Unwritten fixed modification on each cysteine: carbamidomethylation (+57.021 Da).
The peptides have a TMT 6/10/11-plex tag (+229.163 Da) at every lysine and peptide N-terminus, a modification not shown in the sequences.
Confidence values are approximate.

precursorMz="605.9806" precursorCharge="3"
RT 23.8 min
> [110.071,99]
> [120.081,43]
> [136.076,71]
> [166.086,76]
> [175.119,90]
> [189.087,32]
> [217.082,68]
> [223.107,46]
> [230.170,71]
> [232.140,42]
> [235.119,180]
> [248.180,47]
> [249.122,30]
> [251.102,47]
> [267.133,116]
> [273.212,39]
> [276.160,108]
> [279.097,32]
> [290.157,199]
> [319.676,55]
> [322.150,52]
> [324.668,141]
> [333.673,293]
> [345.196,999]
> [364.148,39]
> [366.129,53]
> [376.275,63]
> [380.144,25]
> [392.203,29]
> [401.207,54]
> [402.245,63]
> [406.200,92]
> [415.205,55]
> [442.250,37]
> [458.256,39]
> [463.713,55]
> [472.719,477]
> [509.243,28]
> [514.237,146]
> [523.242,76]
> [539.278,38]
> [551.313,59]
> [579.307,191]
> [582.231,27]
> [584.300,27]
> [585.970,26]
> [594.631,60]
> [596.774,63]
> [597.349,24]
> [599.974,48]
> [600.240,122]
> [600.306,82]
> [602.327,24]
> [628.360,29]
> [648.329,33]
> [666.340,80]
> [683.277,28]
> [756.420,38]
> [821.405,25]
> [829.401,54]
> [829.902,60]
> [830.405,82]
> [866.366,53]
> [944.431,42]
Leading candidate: NNLGQLGEHAEGIGR plus a sodium ion in place of a proton (+21.982 Da), site not determined
Match confidence: tentative, 40%
Could also be: another sequence or form (tentative, 60%)
Neutral mass: 1814.920 Da
What each peak is:
immonium H	110.071
y1	175.119
tag ion	230.170
y2	232.140
y4	402.245
b2	458.256
prec-18^3+	599.974
prec-17^3+	600.306
y6	602.327
b4	628.360
b5	756.420
b14^2+	821.405

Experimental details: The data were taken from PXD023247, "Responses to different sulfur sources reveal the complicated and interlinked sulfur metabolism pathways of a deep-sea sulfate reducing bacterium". The sample was sourced from Oceanidesulfovibrio marinus. Sample conditions: run type: fraction series; strain: CS1; material: cells. The proteins had been digested by trypsin. The spectra come from Q Exactive Plus, and fragmentation was by HCD.